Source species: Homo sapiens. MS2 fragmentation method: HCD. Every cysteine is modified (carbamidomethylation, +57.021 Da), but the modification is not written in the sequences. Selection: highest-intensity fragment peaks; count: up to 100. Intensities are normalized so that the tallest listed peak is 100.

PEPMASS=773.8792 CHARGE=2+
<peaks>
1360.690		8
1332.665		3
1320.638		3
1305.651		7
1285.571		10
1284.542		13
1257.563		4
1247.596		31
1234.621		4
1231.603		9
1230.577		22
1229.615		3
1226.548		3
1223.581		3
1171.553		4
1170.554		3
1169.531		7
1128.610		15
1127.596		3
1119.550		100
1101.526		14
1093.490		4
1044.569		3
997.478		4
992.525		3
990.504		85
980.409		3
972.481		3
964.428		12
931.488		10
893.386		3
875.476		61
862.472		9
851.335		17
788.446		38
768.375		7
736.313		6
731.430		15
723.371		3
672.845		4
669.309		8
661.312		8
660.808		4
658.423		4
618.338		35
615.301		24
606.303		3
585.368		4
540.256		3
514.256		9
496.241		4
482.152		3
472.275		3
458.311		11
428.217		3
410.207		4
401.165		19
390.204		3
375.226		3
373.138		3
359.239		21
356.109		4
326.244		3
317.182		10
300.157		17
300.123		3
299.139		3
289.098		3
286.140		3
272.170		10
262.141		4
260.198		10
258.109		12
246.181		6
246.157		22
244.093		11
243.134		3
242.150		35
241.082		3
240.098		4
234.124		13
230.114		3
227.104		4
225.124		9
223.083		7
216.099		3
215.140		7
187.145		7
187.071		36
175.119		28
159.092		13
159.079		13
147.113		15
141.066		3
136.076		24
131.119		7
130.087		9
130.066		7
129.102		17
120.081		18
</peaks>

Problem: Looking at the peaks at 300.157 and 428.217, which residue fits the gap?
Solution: Observed difference: 128.060. Matching residue: glutamine (Q). Residue mass: 128.059.

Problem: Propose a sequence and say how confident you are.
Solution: GELQEDSGLCVLAR
Conf.: very strong

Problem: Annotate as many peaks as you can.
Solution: 175.119 = y1 +R, 246.157 = y2 +A, 359.239 = y3 +L, 458.311 = y4 +V, 618.338 = y5 +C, 731.430 = y6 +L, 788.446 = y7 +G, 875.476 = y8 +S, 990.504 = y9 +D, 1119.550 = y10 +E, 1247.596 = y11 +Q, 1360.690 = y12 +L, 187.071 = b2 +GE, 300.157 = b3 +L, 428.217 = b4 +Q, 972.481 = y9-H2O, 1101.526 = y10-H2O, 1230.577 = y11-NH3, 615.301 = y11-H2O++, 410.207 = b4-H2O, 159.079 = a2, 215.140 = internal-EL-CO, 225.124 = internal-EL-H2O, 230.114 = internal-QE-CO, 240.098 = internal-QE-H2O, 242.150 = internal-LQ, 243.134 = internal-EL, 258.109 = internal-QE, 373.138 = internal-QED